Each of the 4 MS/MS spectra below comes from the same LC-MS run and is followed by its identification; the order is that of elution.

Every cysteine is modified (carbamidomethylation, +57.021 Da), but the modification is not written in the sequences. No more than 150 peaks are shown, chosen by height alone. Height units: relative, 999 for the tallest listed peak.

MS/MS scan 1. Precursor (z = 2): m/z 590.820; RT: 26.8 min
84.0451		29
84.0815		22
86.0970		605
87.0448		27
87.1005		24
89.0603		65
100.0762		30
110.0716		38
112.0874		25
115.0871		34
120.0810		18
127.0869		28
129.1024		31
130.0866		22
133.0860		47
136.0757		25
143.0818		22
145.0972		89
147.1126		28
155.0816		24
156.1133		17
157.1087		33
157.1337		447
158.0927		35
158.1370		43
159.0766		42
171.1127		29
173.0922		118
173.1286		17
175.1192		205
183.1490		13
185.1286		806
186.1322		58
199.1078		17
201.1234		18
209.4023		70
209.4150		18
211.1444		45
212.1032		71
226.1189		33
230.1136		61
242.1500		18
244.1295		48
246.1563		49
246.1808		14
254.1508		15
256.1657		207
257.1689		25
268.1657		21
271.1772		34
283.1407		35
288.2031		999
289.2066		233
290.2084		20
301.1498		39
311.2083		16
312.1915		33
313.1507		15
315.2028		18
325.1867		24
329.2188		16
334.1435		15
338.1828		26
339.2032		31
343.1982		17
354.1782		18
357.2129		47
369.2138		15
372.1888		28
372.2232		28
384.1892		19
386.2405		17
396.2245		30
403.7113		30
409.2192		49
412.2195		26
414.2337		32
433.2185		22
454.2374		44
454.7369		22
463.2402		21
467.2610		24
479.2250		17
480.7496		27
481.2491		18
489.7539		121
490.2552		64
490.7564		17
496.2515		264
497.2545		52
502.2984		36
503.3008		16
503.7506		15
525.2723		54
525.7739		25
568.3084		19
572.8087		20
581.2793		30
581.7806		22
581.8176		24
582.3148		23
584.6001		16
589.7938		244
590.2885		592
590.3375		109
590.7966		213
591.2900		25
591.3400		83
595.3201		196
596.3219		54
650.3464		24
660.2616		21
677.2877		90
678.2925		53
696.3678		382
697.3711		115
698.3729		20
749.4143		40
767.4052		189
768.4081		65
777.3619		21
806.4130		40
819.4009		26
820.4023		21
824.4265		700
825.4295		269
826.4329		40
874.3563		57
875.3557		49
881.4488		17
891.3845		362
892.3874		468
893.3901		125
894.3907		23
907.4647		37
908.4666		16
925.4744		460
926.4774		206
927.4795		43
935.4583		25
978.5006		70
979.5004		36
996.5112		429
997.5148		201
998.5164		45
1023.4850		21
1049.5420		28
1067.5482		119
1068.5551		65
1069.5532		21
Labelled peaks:
| m/z | ion |
|---|---|
| 175.12 | y1 +R |
| 338.18 | y2 +Y |
| 409.22 | y3 +A |
| 496.25 | y4 +S |
| 595.32 | y5 +V |
| 696.37 | y6 +T |
| 767.41 | y7 +A |
| 824.43 | y8 +G |
| 925.47 | y9 +T |
| 463.24 | y9^2 |
| 996.51 | y10 +A |
| 1067.55 | y11 +A |
| 185.13 | b2 +LA |
| 256.17 | b3 +A |
| 357.21 | b4 +T |
| 414.23 | b5 +G |
| 157.11 | y1-18 |
| 158.09 | y1-17 |
| 479.23 | y4-17 |
| 806.41 | y8-18 |
| 403.71 | y8-18^2 |
| 907.46 | y9-18 |
| 454.24 | y9-18^2 |
| 978.50 | y10-18 |
| 489.75 | y10-18^2 |
| 1049.54 | y11-18 |
| 525.27 | y11-18^2 |
| 339.20 | b4-18 |
| 396.22 | b5-18 |
| 467.26 | b6-18 |
| 568.31 | b7-18 |
| 157.13 | a2 |
| 329.22 | a4 |
| 386.24 | a5 |
| 581.82 | precursor-18^2 |
| 115.09 | int(AA-28) |
| 143.08 | int(AA) |
| 145.10 | int(AT-28) |
| 155.08 | int(AT-18) |
| 159.08 | int(TG) |
| 173.09 | int(AT) |
| 173.13 | int(TV-28) |
| 201.12 | int(TV) |
| 212.10 | int(ATG-18) |
| 226.12 | int(AAT-18) |
| 230.11 | int(ATG) |
| 244.13 | int(AAT) |
| 301.15 | int(AATG) |
| 86.10 | imm(L/I) |
| 112.09 | imm(R-17) |
| 136.08 | imm(Y) |
| 87.10 | imm(L/I) 13C |
| 158.14 | a2 13C |
| 186.13 | b2 13C |
| 257.17 | b3 13C |
| 454.74 | y9-18^2 13C |
| 490.26 | y10-18^2 13C |
| 490.76 | y10-18^2 13C2 |
| 497.25 | y4 13C |
| 525.77 | y11-18^2 13C |
| 582.31 | precursor-18^2 13C |
| 596.32 | y5 13C |
| 697.37 | y6 13C |
| 698.37 | y6 13C2 |
| 768.41 | y7 13C |
| 825.43 | y8 13C |
| 826.43 | y8 13C2 |
| 908.47 | y9-18 13C |
| 926.48 | y9 13C |
| 927.48 | y9 13C2 |
| 979.50 | y10-18 13C |
| 997.51 | y10 13C |
| 998.52 | y10 13C2 |
| 1068.56 | y11 13C |
| 1069.55 | y11 13C2 |
Top candidate: LAATGATVSAYR
P(correct): 0.99
Calculated monoisotopic mass: 1179.6248 Da | Backbone bonds with an ion: 11 of 11 | Order taken from the database: none
Likely also present: RFEEDVDIR [z=2] - y2 288.20, b3 433.22, y4 502.30, b5 677.29, b7 891.38

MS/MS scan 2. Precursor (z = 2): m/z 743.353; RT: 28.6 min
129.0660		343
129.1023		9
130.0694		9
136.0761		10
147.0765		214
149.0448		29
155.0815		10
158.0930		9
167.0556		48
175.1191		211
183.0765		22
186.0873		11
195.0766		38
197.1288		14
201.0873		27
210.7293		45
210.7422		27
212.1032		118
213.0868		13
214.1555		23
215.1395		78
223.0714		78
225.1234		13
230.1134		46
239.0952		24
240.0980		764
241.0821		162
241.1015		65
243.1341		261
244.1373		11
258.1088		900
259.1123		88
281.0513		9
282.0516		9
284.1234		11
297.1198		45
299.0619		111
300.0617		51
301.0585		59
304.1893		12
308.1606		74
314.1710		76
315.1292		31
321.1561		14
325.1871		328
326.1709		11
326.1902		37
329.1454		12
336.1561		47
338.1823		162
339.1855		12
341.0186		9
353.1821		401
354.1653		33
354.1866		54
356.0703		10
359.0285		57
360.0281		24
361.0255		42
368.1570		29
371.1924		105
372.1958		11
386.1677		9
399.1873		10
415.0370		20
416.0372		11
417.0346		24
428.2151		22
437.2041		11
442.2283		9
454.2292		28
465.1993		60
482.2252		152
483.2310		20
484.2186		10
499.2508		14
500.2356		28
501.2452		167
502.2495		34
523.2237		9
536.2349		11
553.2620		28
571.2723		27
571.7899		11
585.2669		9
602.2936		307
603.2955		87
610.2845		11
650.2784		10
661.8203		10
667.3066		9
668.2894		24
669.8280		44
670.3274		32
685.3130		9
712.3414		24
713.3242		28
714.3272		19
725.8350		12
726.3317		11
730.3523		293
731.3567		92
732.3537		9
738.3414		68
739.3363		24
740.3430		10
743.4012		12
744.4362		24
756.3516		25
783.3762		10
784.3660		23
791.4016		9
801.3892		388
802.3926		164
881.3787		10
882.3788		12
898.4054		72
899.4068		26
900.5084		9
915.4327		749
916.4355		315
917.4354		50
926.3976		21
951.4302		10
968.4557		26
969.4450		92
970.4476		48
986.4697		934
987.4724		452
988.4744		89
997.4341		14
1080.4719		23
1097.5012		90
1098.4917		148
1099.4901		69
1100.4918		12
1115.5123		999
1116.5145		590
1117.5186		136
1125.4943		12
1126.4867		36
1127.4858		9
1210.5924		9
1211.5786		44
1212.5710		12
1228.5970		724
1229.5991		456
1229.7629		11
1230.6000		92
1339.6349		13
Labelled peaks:
| m/z | ion |
|---|---|
| 175.12 | y1 +R |
| 338.18 | y2 +Y |
| 501.25 | y3 +Y |
| 602.29 | y4 +T |
| 730.35 | y5 +Q |
| 801.39 | y6 +A |
| 915.43 | y7 +N |
| 986.47 | y8 +A |
| 1115.51 | y9 +E |
| 1228.60 | y10 +I |
| 258.11 | b2 +EQ |
| 371.19 | b3 +I |
| 500.24 | b4 +E |
| 571.27 | b5 +A |
| 685.31 | b6 +N |
| 756.35 | b7 +A |
| 158.09 | y1-17 |
| 321.16 | y2-17 |
| 484.22 | y3-17 |
| 585.27 | y4-17 |
| 712.34 | y5-18 |
| 713.32 | y5-17 |
| 783.38 | y6-18 |
| 784.37 | y6-17 |
| 898.41 | y7-17 |
| 968.46 | y8-18 |
| 969.45 | y8-17 |
| 1097.50 | y9-18 |
| 1098.49 | y9-17 |
| 1210.59 | y10-18 |
| 1211.58 | y10-17 |
| 1339.63 | y11-17 |
| 669.83 | y11-18^2 |
| 240.10 | b2-18 |
| 241.08 | b2-17 |
| 353.18 | b3-18 |
| 354.17 | b3-17 |
| 482.23 | b4-18 |
| 553.26 | b5-18 |
| 667.31 | b6-18 |
| 668.29 | b6-17 |
| 738.34 | b7-18 |
| 230.11 | a2 |
| 183.08 | int(EA-18) |
| 186.09 | int(AN) |
| 201.09 | int(EA) |
| 215.14 | int(IE-28) |
| 225.12 | int(IE-18) |
| 243.13 | int(IE) |
| 297.12 | int(EAN-18) |
| 314.17 | int(IEA) |
| 315.13 | int(EAN) |
| 386.17 | int(EANA) |
| 428.22 | int(IEAN) |
| 442.23 | int(QIEA) |
| 136.08 | imm(Y) |
| 241.10 | b2-18 13C |
| 244.14 | int(IE) 13C |
| 259.11 | b2 13C |
| 339.19 | y2 13C |
| 354.19 | b3-18 13C |
| 372.20 | b3 13C |
| 483.23 | b4-18 13C |
| 502.25 | y3 13C |
| 603.30 | y4 13C |
| 670.33 | y11-18^2 13C |
| 714.33 | y5-17 13C |
| 731.36 | y5 13C |
| 732.35 | y5 13C2 |
| 802.39 | y6 13C |
| 899.41 | y7-17 13C |
| 916.44 | y7 13C |
| 917.44 | y7 13C2 |
| 970.45 | y8-17 13C |
| 987.47 | y8 13C |
| 988.47 | y8 13C2 |
| 1099.49 | y9-17 13C |
| 1100.49 | y9-17 13C2 |
| 1116.51 | y9 13C |
| 1117.52 | y9 13C2 |
| 1229.60 | y10 13C |
| 1230.60 | y10 13C2 |
Top candidate: EQIEANAQTYYR
P(correct): 0.99
Calculated monoisotopic mass: 1484.6896 Da | Backbone bonds with an ion: 10 of 11 | Order taken from the database: E1-Q2

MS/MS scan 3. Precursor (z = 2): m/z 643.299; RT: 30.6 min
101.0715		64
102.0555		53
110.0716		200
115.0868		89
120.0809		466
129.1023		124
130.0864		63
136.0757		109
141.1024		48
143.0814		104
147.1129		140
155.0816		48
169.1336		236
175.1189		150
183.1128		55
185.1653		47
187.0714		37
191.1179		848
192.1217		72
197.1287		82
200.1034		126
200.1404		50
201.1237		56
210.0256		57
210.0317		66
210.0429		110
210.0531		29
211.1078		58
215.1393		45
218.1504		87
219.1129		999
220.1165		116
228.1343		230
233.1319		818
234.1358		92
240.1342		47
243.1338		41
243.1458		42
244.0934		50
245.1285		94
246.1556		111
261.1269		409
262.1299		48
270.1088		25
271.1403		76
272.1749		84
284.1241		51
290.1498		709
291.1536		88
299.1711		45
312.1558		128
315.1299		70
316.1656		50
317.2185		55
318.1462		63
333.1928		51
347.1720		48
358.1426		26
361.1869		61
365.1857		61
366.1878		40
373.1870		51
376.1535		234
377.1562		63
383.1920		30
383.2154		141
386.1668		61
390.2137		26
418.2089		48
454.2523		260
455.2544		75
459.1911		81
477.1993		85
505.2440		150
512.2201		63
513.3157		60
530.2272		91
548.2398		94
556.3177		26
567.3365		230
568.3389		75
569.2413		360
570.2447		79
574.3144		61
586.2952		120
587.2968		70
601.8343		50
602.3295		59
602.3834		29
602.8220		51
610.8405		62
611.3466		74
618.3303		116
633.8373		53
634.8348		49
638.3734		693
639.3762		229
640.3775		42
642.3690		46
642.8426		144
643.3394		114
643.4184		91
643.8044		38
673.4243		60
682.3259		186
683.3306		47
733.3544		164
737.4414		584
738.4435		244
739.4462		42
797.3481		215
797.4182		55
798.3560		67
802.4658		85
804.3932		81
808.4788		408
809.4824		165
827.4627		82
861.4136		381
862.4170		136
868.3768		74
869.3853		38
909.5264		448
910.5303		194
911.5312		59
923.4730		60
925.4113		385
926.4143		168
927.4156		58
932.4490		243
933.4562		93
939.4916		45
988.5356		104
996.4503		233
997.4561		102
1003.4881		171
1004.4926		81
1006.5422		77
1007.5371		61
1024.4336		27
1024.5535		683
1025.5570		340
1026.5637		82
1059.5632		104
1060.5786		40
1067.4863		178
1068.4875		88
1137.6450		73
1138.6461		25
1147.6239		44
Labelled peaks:
| m/z | ion |
|---|---|
| 147.11 | y1 +K |
| 218.15 | y2 +A |
| 365.19 | y3 +M[Oxidation] |
| 512.22 | y4 +M[Oxidation] |
| 569.24 | y5 +G |
| 682.33 | y6 +I |
| 797.35 | y7 +D |
| 925.41 | y9 +GA |
| 996.45 | y10 +A |
| 1067.49 | y11 +A |
| 219.11 | b2 +AF |
| 290.15 | b3 +A |
| 361.19 | b4 +A |
| 418.21 | b5 +G |
| 129.10 | y1-18 |
| 130.09 | y1-17 |
| 200.14 | y2-18 |
| 201.12 | y2-17 |
| 347.17 | y3-18 |
| 505.24 | y5-64 |
| 618.33 | y6-64 |
| 733.35 | y7-64 |
| 804.39 | y8-64 |
| 861.41 | y9-64 |
| 932.45 | y10-64 |
| 1003.49 | y11-64 |
| 191.12 | a2 |
| 333.19 | a4 |
| 390.21 | a5 |
| 200.10 | int(AAG) |
| 244.09 | int(GAD) |
| 271.14 | int(AAGA) |
| 315.13 | int(AGAD) |
| 318.15 | int(IGM[Oxidation]) |
| 120.08 | imm(F) |
| 192.12 | a2 13C |
| 220.12 | b2 13C |
| 291.15 | b3 13C |
| 570.24 | y5 13C |
| 683.33 | y6 13C |
| 798.36 | y7 13C |
| 862.42 | y9-64 13C |
| 926.41 | y9 13C |
| 927.42 | y9 13C2 |
| 933.46 | y10-64 13C |
| 997.46 | y10 13C |
| 1004.49 | y11-64 13C |
| 1068.49 | y11 13C |
Top candidate: AFAAGADIGM[Oxidation]M[Oxidation]AK
P(correct): 0.99
Calculated monoisotopic mass: 1284.5842 Da | Backbone bonds with an ion: 11 of 12 | Order taken from the database: A1-F2
Likely also present: M[Oxidation]LDTAVALAHAR [z=2] - y1 175.12, y2 246.16, b2 261.13, b3 376.15, y3 383.22, y4 454.25, b4 477.20, b5 548.24, y5 567.34, y6 638.37, y7 737.44, y8 808.48, y9 909.53, y10 1024.55

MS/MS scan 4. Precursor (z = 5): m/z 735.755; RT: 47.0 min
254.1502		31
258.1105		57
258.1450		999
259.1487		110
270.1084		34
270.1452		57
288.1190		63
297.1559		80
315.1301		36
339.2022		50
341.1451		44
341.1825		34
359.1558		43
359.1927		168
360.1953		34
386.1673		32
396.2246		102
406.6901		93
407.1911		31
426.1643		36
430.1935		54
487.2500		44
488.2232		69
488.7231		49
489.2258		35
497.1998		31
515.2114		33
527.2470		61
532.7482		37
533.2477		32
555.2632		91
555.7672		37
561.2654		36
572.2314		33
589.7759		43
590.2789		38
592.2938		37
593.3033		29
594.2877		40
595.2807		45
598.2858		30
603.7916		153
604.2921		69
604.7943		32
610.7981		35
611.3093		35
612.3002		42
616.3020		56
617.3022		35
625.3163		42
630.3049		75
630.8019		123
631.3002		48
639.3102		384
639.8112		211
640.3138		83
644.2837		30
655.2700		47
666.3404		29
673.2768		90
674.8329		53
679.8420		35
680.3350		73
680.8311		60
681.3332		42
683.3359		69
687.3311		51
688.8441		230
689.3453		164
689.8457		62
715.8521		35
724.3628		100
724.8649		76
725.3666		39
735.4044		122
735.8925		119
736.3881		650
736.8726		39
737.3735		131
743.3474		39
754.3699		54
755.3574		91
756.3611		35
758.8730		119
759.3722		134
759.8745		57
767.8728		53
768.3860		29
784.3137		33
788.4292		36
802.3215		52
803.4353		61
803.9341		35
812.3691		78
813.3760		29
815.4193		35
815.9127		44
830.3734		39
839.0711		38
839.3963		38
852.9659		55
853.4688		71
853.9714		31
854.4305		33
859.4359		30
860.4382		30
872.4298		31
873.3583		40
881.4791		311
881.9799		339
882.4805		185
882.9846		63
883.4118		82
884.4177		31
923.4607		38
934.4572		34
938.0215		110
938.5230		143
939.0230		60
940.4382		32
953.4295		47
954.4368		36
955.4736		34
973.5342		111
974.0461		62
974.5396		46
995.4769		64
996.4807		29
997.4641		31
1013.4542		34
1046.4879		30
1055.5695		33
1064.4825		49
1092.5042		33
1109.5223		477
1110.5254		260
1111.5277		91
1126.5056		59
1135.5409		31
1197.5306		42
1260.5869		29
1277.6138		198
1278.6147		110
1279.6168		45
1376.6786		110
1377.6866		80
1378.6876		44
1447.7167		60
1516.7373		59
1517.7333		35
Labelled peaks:
| m/z | ion |
|---|---|
| 359.19 | y4 |
| 687.33 | y8 |
| 258.15 | b3 +GVT |
| 995.48 | b10 |
| 1109.52 | b11 +N |
| 555.26 | b11^2 |
| 603.79 | b12^2 +P |
| 1277.61 | b13 +A |
| 639.31 | b13^2 |
| 1376.68 | b14 +V |
| 688.84 | b14^2 |
| 1447.72 | b15 +A |
| 724.36 | b15^2 |
| 767.87 | b16^2 +S |
| 341.18 | y4-18 |
| 527.25 | y6-18 |
| 598.29 | y7-18 |
| 339.20 | b4-18 |
| 1092.50 | b11-17 |
| 595.28 | b12-17^2 |
| 1260.59 | b13-17 |
| 630.30 | b13-18^2 |
| 630.80 | b13-17^2 |
| 679.84 | b14-18^2 |
| 680.34 | b14-17^2 |
| 715.85 | b15-17^2 |
| 1516.74 | b16-18 |
| 758.87 | b16-18^2 |
| 759.37 | b16-17^2 |
| 815.42 | b17-18^2 |
| 815.91 | b17-17^2 |
| 923.46 | b19-17^2 |
| 258.11 | int(AEG) |
| 270.11 | int(SEA-18) |
| 270.15 | int(TPA) |
| 288.12 | int(SEA) |
| 297.16 | int(QPA) |
| 315.13 | int(AEGG) |
| 359.16 | int(SEAA) |
| 396.22 | int(PAGAV) |
| 259.15 | b3 13C |
| 360.20 | y4 13C |
| 555.77 | b11^2 13C |
| 604.29 | b12^2 13C |
| 604.79 | b12^2 13C2 |
| 631.30 | b13-17^2 13C |
| 639.81 | b13^2 13C |
| 640.31 | b13^2 13C2 |
| 680.83 | b14-17^2 13C |
| 681.33 | b14-17^2 13C2 |
| 689.35 | b14^2 13C |
| 689.85 | b14^2 13C2 |
| 724.86 | b15^2 13C |
| 725.37 | b15^2 13C2 |
| 759.87 | b16-17^2 13C |
| 996.48 | b10 13C |
| 1110.53 | b11 13C |
| 1111.53 | b11 13C2 |
| 1278.61 | b13 13C |
| 1279.62 | b13 13C2 |
| 1377.69 | b14 13C |
| 1378.69 | b14 13C2 |
| 1517.73 | b16-18 13C |
Top candidate: GVTVITHGDDNPAVASISQPAGAVSEAAEGGEAAGETPAA
P(correct): 0.90
Calculated monoisotopic mass: 3673.7344 Da | Backbone bonds with an ion: 10 of 39 | Order taken from the database: G1-T3, V4-D10, I17-E32, A33-E36, T37-A40

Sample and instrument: Source species: Cupriavidus necator H16. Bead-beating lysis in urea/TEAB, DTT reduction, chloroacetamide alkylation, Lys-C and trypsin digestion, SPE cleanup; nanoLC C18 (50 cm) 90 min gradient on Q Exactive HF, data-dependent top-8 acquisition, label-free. Conditions of this sample: strain: H16 (DSM 428); genome: GCA_000009285.2; material: whole cells; setting: chemostat steady state; medium: minimal medium, ammonium limitation (fructose carbon source); dilution rate: 0.25 per hour. The digest was prepared with trypsin. MS/MS on Q Exactive HF, fragmentation by HCD.